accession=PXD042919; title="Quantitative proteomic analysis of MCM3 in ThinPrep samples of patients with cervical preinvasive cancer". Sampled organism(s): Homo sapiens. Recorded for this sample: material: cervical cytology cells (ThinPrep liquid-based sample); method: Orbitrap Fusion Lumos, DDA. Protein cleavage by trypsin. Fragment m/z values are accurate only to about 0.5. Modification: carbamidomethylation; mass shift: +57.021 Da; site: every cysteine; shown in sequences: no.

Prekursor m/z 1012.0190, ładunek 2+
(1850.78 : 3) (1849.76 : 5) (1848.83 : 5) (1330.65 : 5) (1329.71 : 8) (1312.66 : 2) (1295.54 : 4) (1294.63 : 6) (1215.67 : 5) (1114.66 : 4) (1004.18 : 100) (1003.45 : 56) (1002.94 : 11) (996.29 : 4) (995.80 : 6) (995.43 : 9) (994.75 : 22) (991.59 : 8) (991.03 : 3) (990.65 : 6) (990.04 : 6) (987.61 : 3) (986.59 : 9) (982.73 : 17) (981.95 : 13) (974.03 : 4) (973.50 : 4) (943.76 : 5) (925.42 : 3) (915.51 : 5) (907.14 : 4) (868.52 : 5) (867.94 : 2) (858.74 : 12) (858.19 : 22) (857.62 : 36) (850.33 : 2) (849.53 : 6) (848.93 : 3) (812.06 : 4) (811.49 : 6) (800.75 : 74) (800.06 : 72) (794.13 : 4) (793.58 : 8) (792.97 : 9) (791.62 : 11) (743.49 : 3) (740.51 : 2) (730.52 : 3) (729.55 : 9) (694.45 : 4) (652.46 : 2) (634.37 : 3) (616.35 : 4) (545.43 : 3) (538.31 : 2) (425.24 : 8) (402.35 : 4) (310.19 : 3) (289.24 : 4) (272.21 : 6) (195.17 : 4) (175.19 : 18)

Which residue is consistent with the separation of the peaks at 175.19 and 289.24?
The distance between the peaks is 114.05, which fits the residue mass of asparagine (N), 114.04.

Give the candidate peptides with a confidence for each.
HGDDLRNTKQEIAE(+14.02)INR
Estimated probability: 0.90

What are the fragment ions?
800.06 y13²⁺
1003.45 precursor-H2O²⁺
857.62 y14²⁺
175.19 y1
729.55 y6
986.59 y8
1329.71 y11
425.24 b4
272.21 y2-NH3
1294.63 b11
1330.65 y11 M+1
943.76 y16²⁺
1849.76 b16 M+1
1848.83 b16
1215.67 y10
616.35 y5
402.35 y3
289.24 y2
694.45 b6
195.17 b2
1295.54 b11 M+1
1114.66 y9
743.49 y12²⁺
310.19 b3
987.61 y8 M+1
545.43 y4
730.52 y6 M+1
538.31 b5
1312.66 y11-NH3

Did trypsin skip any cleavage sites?
The sequence shows 2: after R6 and K9.

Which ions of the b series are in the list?
b2, b3, b4, b5, b6, b11 and b16.

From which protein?
Keratin, type II cytoskeletal 6A (KRT6A, P02538), residues 370 to 386 (shared; other genes: 2).

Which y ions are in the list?
y1, y2, y3, y4, y5, y6, y8, y9, y10, y11, y12, y13, y14 and y16.